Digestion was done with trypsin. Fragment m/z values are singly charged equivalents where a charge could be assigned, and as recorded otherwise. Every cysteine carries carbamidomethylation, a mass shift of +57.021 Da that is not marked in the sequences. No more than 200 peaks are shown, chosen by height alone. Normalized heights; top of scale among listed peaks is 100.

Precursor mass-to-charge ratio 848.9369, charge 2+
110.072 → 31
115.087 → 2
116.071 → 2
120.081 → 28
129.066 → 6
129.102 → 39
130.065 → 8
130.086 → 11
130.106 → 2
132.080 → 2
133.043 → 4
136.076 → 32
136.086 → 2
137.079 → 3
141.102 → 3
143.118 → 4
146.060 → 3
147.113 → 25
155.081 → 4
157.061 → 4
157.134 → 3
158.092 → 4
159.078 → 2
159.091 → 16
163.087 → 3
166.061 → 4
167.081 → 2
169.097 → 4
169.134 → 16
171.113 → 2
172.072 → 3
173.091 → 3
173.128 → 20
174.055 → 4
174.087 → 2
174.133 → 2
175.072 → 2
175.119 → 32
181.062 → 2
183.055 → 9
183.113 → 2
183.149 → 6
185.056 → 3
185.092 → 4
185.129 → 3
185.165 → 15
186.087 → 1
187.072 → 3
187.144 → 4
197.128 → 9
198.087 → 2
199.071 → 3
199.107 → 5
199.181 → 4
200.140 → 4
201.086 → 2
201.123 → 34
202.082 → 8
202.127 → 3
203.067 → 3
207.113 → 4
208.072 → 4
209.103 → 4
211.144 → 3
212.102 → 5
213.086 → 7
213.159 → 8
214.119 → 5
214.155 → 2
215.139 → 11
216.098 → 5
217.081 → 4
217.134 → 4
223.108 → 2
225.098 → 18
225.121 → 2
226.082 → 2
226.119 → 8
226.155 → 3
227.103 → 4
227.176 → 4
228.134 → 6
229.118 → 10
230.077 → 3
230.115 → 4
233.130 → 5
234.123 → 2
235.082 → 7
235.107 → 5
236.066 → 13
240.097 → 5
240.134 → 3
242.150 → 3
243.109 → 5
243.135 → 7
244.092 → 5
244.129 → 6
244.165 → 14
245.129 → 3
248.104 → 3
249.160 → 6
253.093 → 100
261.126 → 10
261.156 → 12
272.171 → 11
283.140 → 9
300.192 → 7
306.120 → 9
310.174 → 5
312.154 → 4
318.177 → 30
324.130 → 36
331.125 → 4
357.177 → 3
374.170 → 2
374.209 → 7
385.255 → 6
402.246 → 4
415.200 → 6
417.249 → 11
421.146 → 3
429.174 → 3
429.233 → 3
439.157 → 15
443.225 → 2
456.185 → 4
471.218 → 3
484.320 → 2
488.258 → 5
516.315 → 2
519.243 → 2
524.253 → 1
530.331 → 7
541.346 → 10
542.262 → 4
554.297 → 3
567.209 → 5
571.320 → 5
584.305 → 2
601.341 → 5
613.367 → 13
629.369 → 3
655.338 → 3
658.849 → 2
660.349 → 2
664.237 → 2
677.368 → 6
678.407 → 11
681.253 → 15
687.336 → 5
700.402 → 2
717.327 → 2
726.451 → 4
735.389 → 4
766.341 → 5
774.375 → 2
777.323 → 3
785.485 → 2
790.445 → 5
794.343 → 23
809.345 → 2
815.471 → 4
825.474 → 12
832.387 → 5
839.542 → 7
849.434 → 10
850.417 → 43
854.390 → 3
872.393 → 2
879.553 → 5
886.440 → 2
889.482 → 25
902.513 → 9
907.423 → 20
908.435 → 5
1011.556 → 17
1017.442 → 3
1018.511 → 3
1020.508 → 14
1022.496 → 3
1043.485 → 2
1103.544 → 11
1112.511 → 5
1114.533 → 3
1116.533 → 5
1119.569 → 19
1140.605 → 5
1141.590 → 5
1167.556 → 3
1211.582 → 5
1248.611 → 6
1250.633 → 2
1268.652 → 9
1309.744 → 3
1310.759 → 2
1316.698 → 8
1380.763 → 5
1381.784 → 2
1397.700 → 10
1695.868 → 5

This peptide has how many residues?
15 residues long.

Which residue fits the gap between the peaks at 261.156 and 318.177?
They sit 57.021 apart, and that matches glycine (G) (residue mass 57.021).

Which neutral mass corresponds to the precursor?
1695.859 Da, calculated as (m/z − 1.00728) × 2.

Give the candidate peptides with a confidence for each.
DHADQNILIM(+15.99)LVGNK 0.99

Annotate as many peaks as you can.
147.113 → y1
261.156 → y2
318.177 → y3
417.249 → y4
530.331 → y5
677.368 → y6
790.445 → y7
253.093 → b2
324.130 → b3
439.157 → b4
567.209 → b5
681.253 → b6
794.343 → b7
907.423 → b8
1020.508 → b9
1167.556 → b10
129.102 → y1-18
130.086 → y1-17
244.129 → y2-17
613.367 → y6-64
726.451 → y7-64
1309.744 → y12-64
235.082 → b2-18
306.120 → b3-18
421.146 → b4-18
664.237 → b6-17
777.323 → b7-17
1103.544 → b10-64
225.098 → a2
374.209 → internal LIM(+15.99)
429.174 → internal ADQN
471.218 → internal DQNI
110.072 → immonium H
130.106 → y1-18+i

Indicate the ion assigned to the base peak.
The ion observed at m/z 253.093 is b2. It represents the first 2 residues (DH), charge 1+.